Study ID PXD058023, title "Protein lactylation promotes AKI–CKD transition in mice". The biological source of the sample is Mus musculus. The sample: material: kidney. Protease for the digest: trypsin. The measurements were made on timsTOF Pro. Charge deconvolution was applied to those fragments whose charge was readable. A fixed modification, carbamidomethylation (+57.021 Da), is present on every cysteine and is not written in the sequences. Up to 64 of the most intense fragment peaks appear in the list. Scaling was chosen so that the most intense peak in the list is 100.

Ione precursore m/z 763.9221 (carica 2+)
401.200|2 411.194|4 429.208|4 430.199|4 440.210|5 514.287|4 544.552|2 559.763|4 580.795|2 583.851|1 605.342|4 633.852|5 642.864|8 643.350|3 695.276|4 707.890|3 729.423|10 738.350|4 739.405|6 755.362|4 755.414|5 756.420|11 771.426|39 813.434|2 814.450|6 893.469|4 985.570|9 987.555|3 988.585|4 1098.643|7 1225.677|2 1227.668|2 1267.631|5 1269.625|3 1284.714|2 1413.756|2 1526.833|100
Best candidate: IEGELK(+86.04)GPELDLK (90%)
Mods: hydroxyisobutyrylation on K6; Formula: C68H115N15O24; Error: +3.7 ppm; Explained intensity: 74%; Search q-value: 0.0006; Source protein: AHNAK nucleoprotein (Ahnak, E9Q616); Location: 2321-2333; Organism: Mus musculus; Neutral mass: 1525.830 Da
Fragment matches: precursor at 1526.833 | y7 at 771.426 | b6 at 756.420 | y8 at 985.570 | y11++ at 642.864 | y9 at 1098.643 | y11-H2O++ at 633.852 | b11 at 1267.631 | precursor-NH3++ at 755.414 | b4-H2O at 411.194 | int GELK(+86.04) at 514.287 | b8-NH3 at 893.469 | y10-H2O++ at 605.342 | b7 at 813.434 | y10 at 1227.668 | y12 at 1413.756 | y11 at 1284.714